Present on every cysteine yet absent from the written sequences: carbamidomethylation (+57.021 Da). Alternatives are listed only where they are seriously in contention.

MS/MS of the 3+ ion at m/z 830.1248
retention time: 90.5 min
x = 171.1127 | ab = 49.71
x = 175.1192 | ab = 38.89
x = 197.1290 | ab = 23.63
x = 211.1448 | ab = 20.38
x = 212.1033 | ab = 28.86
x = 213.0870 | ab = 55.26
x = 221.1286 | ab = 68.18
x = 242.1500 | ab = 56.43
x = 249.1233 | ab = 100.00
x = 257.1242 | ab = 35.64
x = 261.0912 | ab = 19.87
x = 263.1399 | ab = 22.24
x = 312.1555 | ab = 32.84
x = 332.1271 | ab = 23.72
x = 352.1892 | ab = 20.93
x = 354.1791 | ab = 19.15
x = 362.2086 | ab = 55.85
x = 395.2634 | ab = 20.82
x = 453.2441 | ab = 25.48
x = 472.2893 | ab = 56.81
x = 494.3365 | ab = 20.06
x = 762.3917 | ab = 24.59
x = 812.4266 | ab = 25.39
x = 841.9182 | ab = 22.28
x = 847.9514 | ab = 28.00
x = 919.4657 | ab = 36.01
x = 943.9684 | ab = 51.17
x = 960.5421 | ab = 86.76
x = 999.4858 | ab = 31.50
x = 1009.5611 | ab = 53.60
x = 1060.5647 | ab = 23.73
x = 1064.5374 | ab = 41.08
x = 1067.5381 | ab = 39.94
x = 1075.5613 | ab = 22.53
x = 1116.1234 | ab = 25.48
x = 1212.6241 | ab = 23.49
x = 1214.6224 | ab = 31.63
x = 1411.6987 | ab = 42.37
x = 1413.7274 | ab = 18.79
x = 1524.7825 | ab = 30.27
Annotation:
mz,ion
175.12,y(1) +R
472.29,y(4) +PSL
1411.70,y(15)
1524.78,y(16) +L
812.43,y(17) 2+ +V
847.95,y(18) 2+ +A
1009.56,y(21) 2+ +PLL
171.11,b(2) +VA
242.15,b(3) +A
1075.56,y(11)-H2O
453.24,b(6)-H2O
395.26,internal PLLA
494.34,internal PLLAV
Peptide call: VAAAGTPLLAVLSSGSGGGAHLEPSLR (strong, 90%)
Mods: none; Monoisotopic mass: 2487.3445 Da; Error: +3.2 ppm; Share of listed intensity explained: 32%; Bonds covered: 9 of 26; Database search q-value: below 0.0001; From protein: Methyl-accepting chemotaxis protein (MXAN_1414, Q1DCF2); Order not shown by the fragments: V1-A2, A4-T6, P7-L9, S13-E23, P24-L26

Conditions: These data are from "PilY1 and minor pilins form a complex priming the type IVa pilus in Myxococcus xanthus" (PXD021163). Sampled organism(s): Myxococcus xanthus DK 1622. Cleaved with trypsin. Source instrument: Q Exactive.